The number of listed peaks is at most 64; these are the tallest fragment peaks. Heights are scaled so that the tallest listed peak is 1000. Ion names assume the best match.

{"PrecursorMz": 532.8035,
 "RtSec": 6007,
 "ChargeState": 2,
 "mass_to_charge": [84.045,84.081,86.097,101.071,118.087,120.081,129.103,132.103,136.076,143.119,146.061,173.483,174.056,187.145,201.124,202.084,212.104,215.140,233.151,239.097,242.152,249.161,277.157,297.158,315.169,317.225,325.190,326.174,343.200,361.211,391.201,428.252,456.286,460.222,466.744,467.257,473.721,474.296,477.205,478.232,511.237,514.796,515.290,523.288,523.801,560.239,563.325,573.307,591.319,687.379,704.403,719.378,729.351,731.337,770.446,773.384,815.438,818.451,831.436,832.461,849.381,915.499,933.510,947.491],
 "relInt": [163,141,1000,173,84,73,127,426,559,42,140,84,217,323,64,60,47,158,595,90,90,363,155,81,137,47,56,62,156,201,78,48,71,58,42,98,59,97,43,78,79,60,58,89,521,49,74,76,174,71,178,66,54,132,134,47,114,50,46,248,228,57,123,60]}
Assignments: y1 (132.103), y2 (233.151), y3 (361.211), y4 (474.296), b2 (277.157), b3 (391.201), b4 (478.232), b5 (591.319), b6 (704.403), b7 (832.461), b8 (933.510), y2-18 (215.140), y3-18 (343.200), y4-18 (456.286), y7-18 (770.446), b4-18 (460.222), b5-18 (573.307), b6-17 (687.379), b7-17 (815.438), b8-18 (915.499), a2 (249.161), a5 (563.325), precursor-18(2+) (523.801), internal SL (201.124), internal NS (202.084), internal LQ (242.152), internal LNS-18 (297.158), internal LNS (315.169), internal LNSL (428.252), Q-17 immonium (84.045), L/I immonium (86.097), Q immonium (101.071), Y immonium (136.076)
Ranked matches:
  YLNSLLQTL 0.99
Modifications: none
Elemental formula: C49H81N11O15
Monoisotopic mass: 1063.5914 Da
Share of listed intensity explained: 70%
Neutral mass: 1063.592 Da
Residues whose order the peaks leave open: Y1-L2

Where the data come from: Organism: Homo sapiens. Sample details: run type: fraction series; strain: SK-N-MC expressing HLA-A*02:01; material: cells; health: Ewing sarcoma; treatment: interferon gamma; dose: 100 IU/mL; time: 24 h; extract: HLA class I peptides (bb7.2 immunoprecipitation); fraction: 5. Keep in mind that nobody digested this sample with a protease before measuring it. The measurements used Orbitrap Fusion as the mass spectrometer and HCD for fragmentation.